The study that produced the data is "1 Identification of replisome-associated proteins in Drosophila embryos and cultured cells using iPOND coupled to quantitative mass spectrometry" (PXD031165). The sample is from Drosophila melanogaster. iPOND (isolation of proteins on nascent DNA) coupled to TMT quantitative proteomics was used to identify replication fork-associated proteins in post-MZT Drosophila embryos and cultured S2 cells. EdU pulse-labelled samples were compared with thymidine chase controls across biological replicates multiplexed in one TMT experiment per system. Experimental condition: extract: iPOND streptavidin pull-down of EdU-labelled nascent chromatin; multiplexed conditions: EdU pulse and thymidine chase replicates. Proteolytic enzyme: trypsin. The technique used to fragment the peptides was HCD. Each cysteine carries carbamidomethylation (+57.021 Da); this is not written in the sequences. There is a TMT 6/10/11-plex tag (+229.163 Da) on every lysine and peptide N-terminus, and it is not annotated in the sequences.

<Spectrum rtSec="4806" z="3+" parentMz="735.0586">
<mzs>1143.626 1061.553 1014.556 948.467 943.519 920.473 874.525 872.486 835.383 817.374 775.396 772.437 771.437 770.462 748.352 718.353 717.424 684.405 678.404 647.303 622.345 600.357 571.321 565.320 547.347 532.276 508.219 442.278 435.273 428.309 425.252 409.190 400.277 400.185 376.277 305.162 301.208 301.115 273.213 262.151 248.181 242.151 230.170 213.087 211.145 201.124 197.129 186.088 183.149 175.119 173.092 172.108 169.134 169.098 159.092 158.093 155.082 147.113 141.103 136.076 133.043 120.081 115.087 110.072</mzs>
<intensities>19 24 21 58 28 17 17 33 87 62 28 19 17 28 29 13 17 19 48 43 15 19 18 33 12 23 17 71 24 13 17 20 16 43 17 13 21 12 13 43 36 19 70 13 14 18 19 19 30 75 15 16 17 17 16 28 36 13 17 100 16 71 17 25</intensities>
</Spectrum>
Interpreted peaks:
  175.119 y1 +R
  442.278 y4 +PIG
  571.321 y5 +E
  684.405 y6 +L
  771.437 y7 +S
  872.486 y8 +T
  943.519 y9 +A
  1014.556 y10 +A
  301.208 b1 +A
  532.276 b3 +AC
  647.303 b4 +D
  748.352 b5 +T
  835.383 b6 +S
  948.467 b7 +L
  1061.553 b8 +L
  158.093 y1-NH3
  425.252 y4-NH3
  817.374 b6-H2O
  273.213 a1
  920.473 a7
  133.043 imm C(cam)
  230.170 tag ion
Putative peptide: AACDTSLLQAATSLEPIGR (99%)
Calculated mass: 2202.1517 Da; Mass error: +1.0 ppm; Share of listed intensity explained: 44%; Protein: Guanine nucleotide-binding protein subunit beta-1 (Gbeta13F, P26308); Species: Drosophila melanogaster; Order taken from the database: A2-C3, P16-G18